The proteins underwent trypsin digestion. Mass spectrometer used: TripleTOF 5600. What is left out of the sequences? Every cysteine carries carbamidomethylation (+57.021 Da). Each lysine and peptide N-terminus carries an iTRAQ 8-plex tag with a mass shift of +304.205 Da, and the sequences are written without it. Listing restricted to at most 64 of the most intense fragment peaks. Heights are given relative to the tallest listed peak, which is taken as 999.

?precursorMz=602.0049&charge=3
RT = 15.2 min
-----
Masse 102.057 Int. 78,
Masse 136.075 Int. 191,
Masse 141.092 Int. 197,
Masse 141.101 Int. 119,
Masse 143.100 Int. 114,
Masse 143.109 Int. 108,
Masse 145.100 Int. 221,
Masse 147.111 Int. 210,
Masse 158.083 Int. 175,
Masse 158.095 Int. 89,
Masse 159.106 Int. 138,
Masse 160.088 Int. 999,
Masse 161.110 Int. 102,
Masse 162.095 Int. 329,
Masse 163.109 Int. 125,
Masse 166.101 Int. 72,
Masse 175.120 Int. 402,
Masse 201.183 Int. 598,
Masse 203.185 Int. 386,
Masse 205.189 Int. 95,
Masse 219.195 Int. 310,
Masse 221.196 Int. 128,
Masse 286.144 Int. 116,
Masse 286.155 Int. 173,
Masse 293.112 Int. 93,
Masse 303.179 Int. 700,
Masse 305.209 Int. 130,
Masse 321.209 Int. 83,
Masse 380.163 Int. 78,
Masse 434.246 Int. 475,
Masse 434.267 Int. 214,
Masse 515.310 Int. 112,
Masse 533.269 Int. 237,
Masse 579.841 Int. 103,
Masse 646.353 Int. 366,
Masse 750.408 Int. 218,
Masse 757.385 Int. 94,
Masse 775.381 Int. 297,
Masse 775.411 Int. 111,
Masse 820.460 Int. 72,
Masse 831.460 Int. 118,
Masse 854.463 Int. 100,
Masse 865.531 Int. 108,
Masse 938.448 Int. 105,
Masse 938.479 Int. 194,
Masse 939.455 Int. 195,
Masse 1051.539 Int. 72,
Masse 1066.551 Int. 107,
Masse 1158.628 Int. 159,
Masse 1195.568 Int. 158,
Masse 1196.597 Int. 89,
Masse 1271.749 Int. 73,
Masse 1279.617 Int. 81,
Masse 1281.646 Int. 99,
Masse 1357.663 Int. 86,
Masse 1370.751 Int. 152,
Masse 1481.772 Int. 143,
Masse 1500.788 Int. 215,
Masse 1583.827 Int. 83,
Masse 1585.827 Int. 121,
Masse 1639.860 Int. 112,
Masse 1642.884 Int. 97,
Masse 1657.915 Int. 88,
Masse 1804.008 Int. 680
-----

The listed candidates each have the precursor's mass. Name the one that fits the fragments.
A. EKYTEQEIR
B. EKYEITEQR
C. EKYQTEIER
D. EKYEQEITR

Chosen: B (EKYEITEQR). In terms of matched b and y ions, the counts are 5 for A, 10 for B, 5 for C and 7 for D.

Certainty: 99%
Peak annotations:
mz,ion
136.075,imm. Y
158.095,y1-NH3
175.120,y1
286.155,y2-NH3
303.179,y2
515.310,b3++
533.269,y4
579.841,b4++
646.353,y5
757.385,y6-H2O
775.381,y6
938.448,y7
1271.749,b5
1370.751,y8
1804.008,prec